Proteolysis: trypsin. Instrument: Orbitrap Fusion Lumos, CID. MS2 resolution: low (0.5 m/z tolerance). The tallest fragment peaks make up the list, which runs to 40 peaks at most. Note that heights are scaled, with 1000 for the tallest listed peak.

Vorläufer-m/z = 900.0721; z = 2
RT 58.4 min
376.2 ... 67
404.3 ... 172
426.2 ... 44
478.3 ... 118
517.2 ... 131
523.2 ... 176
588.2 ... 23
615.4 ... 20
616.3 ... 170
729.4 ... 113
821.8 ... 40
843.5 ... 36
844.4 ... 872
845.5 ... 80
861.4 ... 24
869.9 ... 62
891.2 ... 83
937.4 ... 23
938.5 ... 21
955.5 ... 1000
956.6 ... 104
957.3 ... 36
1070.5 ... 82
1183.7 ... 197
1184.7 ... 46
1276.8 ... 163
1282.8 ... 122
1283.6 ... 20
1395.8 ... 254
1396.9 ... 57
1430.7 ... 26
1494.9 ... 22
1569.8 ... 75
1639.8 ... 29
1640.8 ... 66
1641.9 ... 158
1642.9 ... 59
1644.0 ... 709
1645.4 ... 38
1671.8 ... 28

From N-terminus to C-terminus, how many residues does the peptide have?
Length: 11 residues.

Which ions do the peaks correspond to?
{"426.2": "y4", "523.2": "y5 +P", "955.5": "y6 +K[TMTpro]", "478.3": "y6^2", "1070.5": "y7 +D", "1183.7": "y8 +L", "1282.8": "y9 +V", "1395.8": "y10 +L", "404.3": "b1 +[TMTpro]-V", "517.2": "b2 +L", "616.3": "b3 +V", "729.4": "b4 +L", "844.4": "b5 +D", "1276.8": "b6 +K[TMTpro]", "1430.7": "b8 +PG", "937.4": "y6-H2O", "376.2": "a1", "891.2": "precursor-H2O^2", "845.5": "b5 13C", "956.6": "y6 13C", "1184.7": "y8 13C", "1283.6": "y9 13C", "1396.9": "y10 13C"}

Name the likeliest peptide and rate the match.
[TMTpro]-VLVLDK[TMTpro]PGPPR, very strong, 99%

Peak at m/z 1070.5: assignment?
The signal at m/z 1070.5 corresponds to y7, namely the last 7 residues (DKPGPPR), charge 1+.

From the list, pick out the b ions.
b1, b2, b3, b4, b5, b6 and b8.

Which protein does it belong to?
Titin (TTN, Q8WZ42), residues 18231 to 18241.

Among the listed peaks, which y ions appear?
y4, y5, y6, y7, y8, y9 and y10.